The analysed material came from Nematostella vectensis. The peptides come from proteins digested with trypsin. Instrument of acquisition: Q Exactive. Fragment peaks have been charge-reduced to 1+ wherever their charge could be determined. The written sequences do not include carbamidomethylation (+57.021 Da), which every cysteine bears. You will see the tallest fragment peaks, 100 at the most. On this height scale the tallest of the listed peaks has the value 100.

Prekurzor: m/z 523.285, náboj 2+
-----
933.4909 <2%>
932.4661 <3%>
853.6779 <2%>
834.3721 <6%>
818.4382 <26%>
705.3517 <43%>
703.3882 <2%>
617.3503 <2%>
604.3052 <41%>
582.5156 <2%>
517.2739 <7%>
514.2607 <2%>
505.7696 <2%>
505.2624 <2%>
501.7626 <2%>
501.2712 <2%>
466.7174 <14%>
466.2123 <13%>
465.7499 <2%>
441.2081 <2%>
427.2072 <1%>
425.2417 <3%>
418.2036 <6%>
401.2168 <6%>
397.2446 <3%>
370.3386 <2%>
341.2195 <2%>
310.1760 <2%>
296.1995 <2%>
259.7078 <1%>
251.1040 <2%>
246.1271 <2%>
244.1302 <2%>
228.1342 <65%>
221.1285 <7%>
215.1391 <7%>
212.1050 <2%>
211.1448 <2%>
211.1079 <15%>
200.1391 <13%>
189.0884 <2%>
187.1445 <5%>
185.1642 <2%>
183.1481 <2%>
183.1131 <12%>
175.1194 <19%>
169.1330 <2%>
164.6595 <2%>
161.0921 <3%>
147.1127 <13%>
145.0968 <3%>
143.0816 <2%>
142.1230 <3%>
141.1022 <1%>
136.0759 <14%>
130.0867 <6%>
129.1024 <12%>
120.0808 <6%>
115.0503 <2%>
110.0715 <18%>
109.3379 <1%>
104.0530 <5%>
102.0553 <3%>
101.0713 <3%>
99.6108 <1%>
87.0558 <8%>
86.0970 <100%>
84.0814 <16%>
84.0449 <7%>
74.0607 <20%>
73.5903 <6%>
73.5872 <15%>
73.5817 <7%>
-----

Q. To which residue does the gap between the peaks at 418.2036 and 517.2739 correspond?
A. Measured gap 99.0703 versus residue mass 99.0684: a match to valine (V).

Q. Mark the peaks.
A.
* 74.0607 = Imm-T
* 84.0449 = Imm-Q-17
* 86.0970 = Imm-L/I
* 87.0558 = Imm-N
* 101.0713 = Imm-Q
* 161.0921 = int. TS-28
* 175.1194 = y1
* 187.1445 = int. LT-28
* 189.0884 = int. TS
* 200.1391 = a2
* 211.1079 = b2-17
* 215.1391 = int. LT
* 228.1342 = b2
* 341.2195 = b3
* 418.2036 = y3
* 425.2417 = b4-17
* 517.2739 = y4
* 604.3052 = y5
* 705.3517 = y6
* 818.4382 = y7

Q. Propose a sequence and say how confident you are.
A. LNLTSVQDR [confident]

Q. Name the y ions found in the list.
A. y1, y3, y4, y5, y6 and y7.

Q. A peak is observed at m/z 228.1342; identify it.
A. The identity of the m/z 228.1342 peak is b2: the first 2 residues (LN), charge 1+.

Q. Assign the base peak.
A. The signal at m/z 86.0970 is annotated Imm-L/I: the immonium ion of leucine or isoleucine.